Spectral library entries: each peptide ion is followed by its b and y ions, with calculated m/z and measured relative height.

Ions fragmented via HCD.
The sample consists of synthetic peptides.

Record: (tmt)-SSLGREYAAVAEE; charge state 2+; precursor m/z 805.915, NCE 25
148.060 30 y(1)
277.103 30 y(2)
317.202 50 b(1)
348.140 70 y(3)
404.234 10 b(2)
430.245 20 b(6)++
447.209 30 y(4)
511.777 30 b(7)++
517.318 30 b(3)
518.246 20 y(5)
547.296 50 b(8)++
582.814 100 b(9)++
632.348 450 b(10)++
667.867 400 b(11)++
732.388 999 b(12)++
859.484 20 b(6)
1093.584 20 b(8)
1164.621 20 b(9)
1263.689 50 b(10)

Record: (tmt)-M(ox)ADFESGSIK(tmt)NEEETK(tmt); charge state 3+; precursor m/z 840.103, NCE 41
376.276 999 y(1)
377.206 220 b(1)
448.243 40 b(2)
477.323 949 y(2)
563.270 170 b(3)
606.366 529 y(3)
668.380 250 y(7)++
710.338 50 b(4)
724.922 340 y(8)++
735.409 470 y(4)
768.438 100 y(9)++
796.948 250 y(10)++
839.381 100 b(5)
840.464 410 y(11)++
864.451 320 y(5)
892.451 20 b(12)++
904.986 80 y(12)++
978.494 949 y(6)
1036.033 90 y(14)++
1071.552 150 y(15)++
1335.752 110 y(7)
1448.836 30 y(8)

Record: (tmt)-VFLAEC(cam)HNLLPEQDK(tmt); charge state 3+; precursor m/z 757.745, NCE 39
329.239 210 b(1)
376.276 729 y(1)
423.232 60 y(5)++
476.307 200 b(2)
491.303 180 y(2)
543.784 360 b(7)++
589.391 270 b(3)
600.805 999 b(8)++
619.361 240 y(3)
657.347 150 b(9)++
660.428 270 b(4)
748.404 100 y(4)
789.471 420 b(5)
845.457 939 y(5)
948.480 10 b(14)++
949.501 400 b(6)
958.541 100 y(6)
1071.625 30 y(7)
1086.560 20 b(7)
1185.668 20 y(8)
1200.603 20 b(8)

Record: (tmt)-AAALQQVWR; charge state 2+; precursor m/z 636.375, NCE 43
175.119 679 y(1)
301.207 380 b(1)
361.198 170 y(2)
372.244 410 b(2)
443.282 999 b(3)
460.267 90 y(3)
556.366 749 b(4)
588.325 70 y(4)
684.424 579 b(5)
716.384 80 y(5)
812.483 360 b(6)
829.468 50 y(6)
900.505 80 y(7)
911.551 80 b(7)
971.542 140 y(8)

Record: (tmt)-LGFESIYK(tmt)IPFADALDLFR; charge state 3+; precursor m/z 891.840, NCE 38
175.119 360 y(1)
322.187 60 y(2)
343.254 220 b(1)
400.276 140 b(2)
435.271 759 y(3)
534.280 10 y(9)++
547.344 120 b(3)
550.298 70 y(4)
663.382 30 y(5)
676.387 240 b(4)
698.916 999 b(8)++
734.420 669 y(6)
755.458 430 b(9)++
763.419 290 b(5)
803.984 10 b(10)++
817.977 40 y(12)++
849.446 80 y(7)
876.503 210 b(6)
877.518 130 b(11)++
899.509 60 y(13)++
913.037 30 b(12)++
920.484 90 y(8)
956.051 10 y(14)++
970.550 200 b(13)++
999.567 50 y(15)++
1006.069 50 b(14)++
1039.566 170 b(7)
1062.611 20 b(15)++
1064.088 30 y(16)++
1067.552 70 y(9)
1120.124 160 b(16)++
1164.605 929 y(10)
1166.133 60 y(18)++
1176.666 20 b(17)++
1250.201 30 b(18)++
1277.689 170 y(11)
1396.824 50 b(8)
1509.908 20 b(9)
1634.947 30 y(12)
1798.010 20 y(13)

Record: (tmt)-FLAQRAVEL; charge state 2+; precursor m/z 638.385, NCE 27
132.102 20 y(1)
261.145 80 y(2)
360.213 30 y(3)
377.239 260 b(1)
423.263 260 b(5)++
450.269 270 y(8)++
458.782 60 b(6)++
490.323 140 b(2)
508.316 280 b(7)++
561.360 90 b(3)
572.837 999 b(8)++
587.351 30 y(5)
689.418 50 b(4)
715.410 40 y(6)
786.447 90 y(7)
899.531 210 y(8)
1015.625 20 b(7)

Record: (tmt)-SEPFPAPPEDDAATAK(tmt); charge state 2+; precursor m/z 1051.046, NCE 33
317.202 190 b(1)
376.276 320 y(1)
446.245 789 b(2)
447.313 190 y(2)
543.298 160 b(3)
548.361 240 y(3)
619.398 60 y(4)
622.322 539 y(10)++
690.366 509 b(4)
706.367 40 y(12)++
787.419 110 b(5)
805.462 290 y(6)
858.456 659 b(6)
920.489 40 y(7)
1049.531 40 y(8)
1146.584 270 y(9)
1243.637 999 y(10)
1296.631 40 b(10)
1314.674 130 y(11)
1411.727 390 y(12)
1655.848 210 y(14)

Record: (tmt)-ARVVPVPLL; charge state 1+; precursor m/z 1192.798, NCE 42
245.186 146 y(2)
301.207 414 b(1)
342.239 366 y(3)
441.307 24 y(4)
457.308 999 b(2)
538.360 195 y(5)
556.377 219 b(3)
655.445 122 b(4)
752.498 49 b(5)
851.566 49 b(6)

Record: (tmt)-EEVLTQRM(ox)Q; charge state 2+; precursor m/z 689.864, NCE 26
359.213 500 b(1)
488.255 500 b(2)
543.311 749 b(7)++
587.324 500 b(3)
616.829 999 b(8)++
679.319 250 y(5)
700.408 749 b(4)
792.403 250 y(6)
801.456 250 b(5)
891.472 250 y(7)
929.514 250 b(6)
1020.514 250 y(8)

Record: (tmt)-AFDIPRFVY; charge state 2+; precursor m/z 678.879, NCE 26
182.081 10 y(1)
281.150 20 y(2)
301.207 90 b(1)
448.276 30 b(2)
465.274 120 b(6)++
538.808 60 b(7)++
563.303 999 b(3)
588.342 270 b(8)++
676.387 250 b(4)
681.372 120 y(5)
794.456 879 y(6)
909.483 30 y(7)
1056.551 90 y(8)

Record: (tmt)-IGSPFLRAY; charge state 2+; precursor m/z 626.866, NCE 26
182.081 100 y(1)
253.118 110 y(2)
343.254 490 b(1)
400.276 80 b(2)
487.308 410 b(3)
500.811 999 b(7)++
536.329 430 b(8)++
731.429 490 b(5)
766.425 240 y(6)
844.513 260 b(6)
853.457 80 y(7)
910.478 949 y(8)